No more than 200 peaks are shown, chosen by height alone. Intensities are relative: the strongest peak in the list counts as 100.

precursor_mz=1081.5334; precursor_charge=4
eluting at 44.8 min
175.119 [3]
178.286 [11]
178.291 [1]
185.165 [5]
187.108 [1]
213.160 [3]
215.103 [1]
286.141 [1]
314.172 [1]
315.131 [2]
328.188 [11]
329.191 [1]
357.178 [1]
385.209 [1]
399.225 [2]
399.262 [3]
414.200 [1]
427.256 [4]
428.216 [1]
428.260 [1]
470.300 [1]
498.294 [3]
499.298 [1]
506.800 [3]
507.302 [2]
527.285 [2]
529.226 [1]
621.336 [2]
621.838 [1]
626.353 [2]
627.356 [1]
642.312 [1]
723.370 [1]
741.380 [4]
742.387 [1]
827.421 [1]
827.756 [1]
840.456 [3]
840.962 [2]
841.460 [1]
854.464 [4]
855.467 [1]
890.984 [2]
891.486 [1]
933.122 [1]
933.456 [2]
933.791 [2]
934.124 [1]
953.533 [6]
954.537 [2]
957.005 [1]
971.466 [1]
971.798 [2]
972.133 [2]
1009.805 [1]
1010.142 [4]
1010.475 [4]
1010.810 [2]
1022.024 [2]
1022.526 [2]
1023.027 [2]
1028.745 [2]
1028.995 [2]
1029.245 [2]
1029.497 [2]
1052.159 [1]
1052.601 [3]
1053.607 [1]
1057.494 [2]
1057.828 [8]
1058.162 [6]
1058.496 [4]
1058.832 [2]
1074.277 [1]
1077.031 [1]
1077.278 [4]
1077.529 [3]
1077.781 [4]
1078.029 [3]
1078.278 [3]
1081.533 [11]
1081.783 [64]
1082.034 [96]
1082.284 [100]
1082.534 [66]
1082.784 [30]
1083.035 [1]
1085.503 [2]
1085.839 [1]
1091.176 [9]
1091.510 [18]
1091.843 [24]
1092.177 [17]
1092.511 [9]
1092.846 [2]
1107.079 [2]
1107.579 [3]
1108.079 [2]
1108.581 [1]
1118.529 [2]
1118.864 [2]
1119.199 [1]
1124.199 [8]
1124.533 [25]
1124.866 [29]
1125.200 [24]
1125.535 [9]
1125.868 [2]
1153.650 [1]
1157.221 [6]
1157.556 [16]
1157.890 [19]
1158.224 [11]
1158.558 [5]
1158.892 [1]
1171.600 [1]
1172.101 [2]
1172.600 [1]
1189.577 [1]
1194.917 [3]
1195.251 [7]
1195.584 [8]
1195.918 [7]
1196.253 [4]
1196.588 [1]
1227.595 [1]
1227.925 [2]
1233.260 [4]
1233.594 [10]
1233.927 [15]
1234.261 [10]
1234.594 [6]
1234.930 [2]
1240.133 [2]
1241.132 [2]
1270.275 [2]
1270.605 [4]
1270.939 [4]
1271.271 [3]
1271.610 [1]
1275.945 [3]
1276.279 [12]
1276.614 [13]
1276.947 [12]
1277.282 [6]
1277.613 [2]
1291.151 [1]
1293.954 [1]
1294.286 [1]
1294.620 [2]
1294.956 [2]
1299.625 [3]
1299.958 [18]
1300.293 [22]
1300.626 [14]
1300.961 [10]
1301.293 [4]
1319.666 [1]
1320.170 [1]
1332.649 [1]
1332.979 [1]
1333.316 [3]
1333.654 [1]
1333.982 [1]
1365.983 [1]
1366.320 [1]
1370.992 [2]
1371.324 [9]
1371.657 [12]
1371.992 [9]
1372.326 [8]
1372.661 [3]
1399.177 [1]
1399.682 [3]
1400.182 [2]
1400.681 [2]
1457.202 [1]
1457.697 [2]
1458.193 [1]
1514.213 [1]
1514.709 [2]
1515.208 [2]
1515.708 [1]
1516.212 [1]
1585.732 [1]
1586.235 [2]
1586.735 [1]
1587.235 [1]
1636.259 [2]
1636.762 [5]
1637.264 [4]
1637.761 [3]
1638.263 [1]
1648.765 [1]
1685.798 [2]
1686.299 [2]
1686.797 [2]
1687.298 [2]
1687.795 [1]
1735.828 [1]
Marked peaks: [(175.119, "y1"), (506.800, "y8^2"), (621.336, "y11^2"), (840.456, "y15^2"), (890.984, "y16^2"), (1022.024, "y18^2"), (1107.079, "y20^2"), (1171.600, "y21^2"), (1240.133, "y22^2"), (1399.177, "y25^2"), (933.122, "y25^3"), (971.466, "y26^3"), (1514.213, "y27^2"), (1009.805, "y27^3"), (1585.732, "y28^2"), (1057.494, "y28^3"), (1636.259, "y29^2"), (1091.176, "y29^3"), (1685.798, "y30^2"), (1124.199, "y30^3"), (1157.221, "y31^3"), (1194.917, "y32^3"), (1233.260, "y33^3"), (1275.945, "y34^3"), (1299.625, "y35^3"), (1332.649, "y36^3"), (1370.992, "y37^3"), (213.160, "b2"), (328.188, "b3"), (427.256, "b4"), (498.294, "b5"), (626.353, "b6"), (741.380, "b7"), (854.464, "b8"), (953.533, "b9"), (1052.601, "b10"), (1153.650, "b11"), (723.370, "b7-H2O"), (185.165, "a2"), (399.262, "a4"), (470.300, "a5"), (1077.031, "precursor-H2O^4"), (1077.278, "precursor-NH3^4"), (1081.533, "precursor^4"), (286.141, "internal DVA"), (314.172, "internal VDV"), (315.131, "internal AQD"), (357.178, "internal QDL"), (385.209, "internal VDVA"), (399.225, "internal VIEG"), (414.200, "internal DVAQ"), (428.216, "internal AQDL"), (329.191, "b3 iso1"), (428.260, "b4 iso1"), (499.298, "b5 iso1"), (507.302, "y8^2 iso1"), (621.838, "y11^2 iso1"), (627.356, "b6 iso1"), (742.387, "b7 iso1"), (840.962, "y15^2 iso1"), (841.460, "y15^2 iso2"), (855.467, "b8 iso1"), (891.486, "y16^2 iso1"), (933.456, "y25^3 iso1"), (933.791, "y25^3 iso2"), (934.124, "y25^3 iso3"), (954.537, "b9 iso1"), (971.798, "y26^3 iso1"), (972.133, "y26^3 iso2"), (1010.142, "y27^3 iso1"), (1010.475, "y27^3 iso2"), (1010.810, "y27^3 iso3"), (1022.526, "y18^2 iso1"), (1023.027, "y18^2 iso2"), (1053.607, "b10 iso1"), (1077.529, "precursor-NH3^4 iso1"), (1077.781, "precursor-NH3^4 iso2"), (1078.029, "precursor-NH3^4 iso3"), (1091.510, "y29^3 iso1"), (1091.843, "y29^3 iso2"), (1092.177, "y29^3 iso3"), (1107.579, "y20^2 iso1"), (1108.079, "y20^2 iso2"), (1108.581, "y20^2 iso3"), (1124.533, "y30^3 iso1"), (1124.866, "y30^3 iso2"), (1125.200, "y30^3 iso3"), (1157.556, "y31^3 iso1"), (1157.890, "y31^3 iso2"), (1158.224, "y31^3 iso3"), (1172.101, "y21^2 iso1"), (1172.600, "y21^2 iso2"), (1195.251, "y32^3 iso1"), (1195.584, "y32^3 iso2"), (1195.918, "y32^3 iso3"), (1233.594, "y33^3 iso1"), (1233.927, "y33^3 iso2"), (1234.261, "y33^3 iso3"), (1276.279, "y34^3 iso1"), (1276.614, "y34^3 iso2"), (1276.947, "y34^3 iso3"), (1332.979, "y36^3 iso1"), (1333.316, "y36^3 iso2"), (1333.654, "y36^3 iso3"), (1514.709, "y27^2 iso1"), (1515.208, "y27^2 iso2"), (1515.708, "y27^2 iso3"), (1586.235, "y28^2 iso1"), (1586.735, "y28^2 iso2"), (1587.235, "y28^2 iso3"), (1636.762, "y29^2 iso1"), (1637.264, "y29^2 iso2"), (1637.761, "y29^2 iso3"), (1686.299, "y30^2 iso1"), (1686.797, "y30^2 iso2"), (1687.298, "y30^2 iso3")]
Top hit: LVDVAQDLVVTE(+14.02)DDC(+57.02)GTHEGIMMTPVIEGGDVKEPLRDR
Reliability: 0.65
Alternative assignments: LVDVAQDLVVTED(+14.02)DC(+57.02)GTHEGIMMTPVIEGGDVKEPLRDR (0.10); LVDVAQDLVVTEDD(+14.02)C(+57.02)GTHEGIMMTPVIEGGDVKEPLRDR (0.10)
Protein match: DNA-directed RNA polymerase subunit beta' (rpoC, P0A8T8) | Residues: 800-838 | Organism: Escherichia coli

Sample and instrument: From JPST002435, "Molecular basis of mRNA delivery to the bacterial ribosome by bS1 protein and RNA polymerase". The specimen is from Escherichia coli. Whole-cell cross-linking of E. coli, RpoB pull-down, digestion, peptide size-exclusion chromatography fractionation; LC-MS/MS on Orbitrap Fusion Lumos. Experimental condition: fraction: peptide SEC fraction 5. Digestion: trypsin. Instrument and fragmentation method: Orbitrap Fusion Lumos, HCD.